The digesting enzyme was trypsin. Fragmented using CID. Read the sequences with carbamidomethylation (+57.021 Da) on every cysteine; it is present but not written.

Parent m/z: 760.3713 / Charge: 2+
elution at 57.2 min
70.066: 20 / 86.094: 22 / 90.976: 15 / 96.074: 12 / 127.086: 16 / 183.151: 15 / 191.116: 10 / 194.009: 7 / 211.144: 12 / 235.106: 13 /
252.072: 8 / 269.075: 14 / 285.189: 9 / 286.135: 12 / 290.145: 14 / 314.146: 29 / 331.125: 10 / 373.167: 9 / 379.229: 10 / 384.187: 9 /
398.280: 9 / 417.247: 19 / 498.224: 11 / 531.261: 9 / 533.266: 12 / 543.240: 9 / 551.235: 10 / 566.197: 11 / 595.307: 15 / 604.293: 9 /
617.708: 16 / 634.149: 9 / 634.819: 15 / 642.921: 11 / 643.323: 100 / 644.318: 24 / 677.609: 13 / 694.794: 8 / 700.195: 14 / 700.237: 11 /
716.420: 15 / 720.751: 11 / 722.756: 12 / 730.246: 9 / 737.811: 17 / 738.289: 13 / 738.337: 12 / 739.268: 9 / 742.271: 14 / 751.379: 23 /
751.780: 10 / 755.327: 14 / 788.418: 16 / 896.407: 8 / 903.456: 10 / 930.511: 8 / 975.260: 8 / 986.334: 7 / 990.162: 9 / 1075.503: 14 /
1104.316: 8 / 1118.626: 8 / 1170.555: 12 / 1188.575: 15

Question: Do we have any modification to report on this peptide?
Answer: None.

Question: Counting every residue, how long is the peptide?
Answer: 14 residues long.

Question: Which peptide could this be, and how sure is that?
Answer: FSPLGDDAIAEQTR (99%)

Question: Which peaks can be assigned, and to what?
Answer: 533.27 y4 | 604.29 y5 +A | 788.42 y7 +AI | 903.46 y8 +D | 1075.50 y10 +GD | 1188.58 y11 +L | 643.32 y12 2+ +P | 235.11 b2 +FS | 1170.56 y11-H2O | 634.82 y12-NH3 2+ | 314.15 b3-H2O | 751.38 parent-H2O 2+ | 70.07 Imm-P | 86.09 Imm-L/I

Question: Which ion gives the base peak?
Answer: m/z 643.323 is due to y12 2+, that is, the last 12 residues (PLGDDAIAEQTR), charge 2+.

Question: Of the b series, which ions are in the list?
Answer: b2.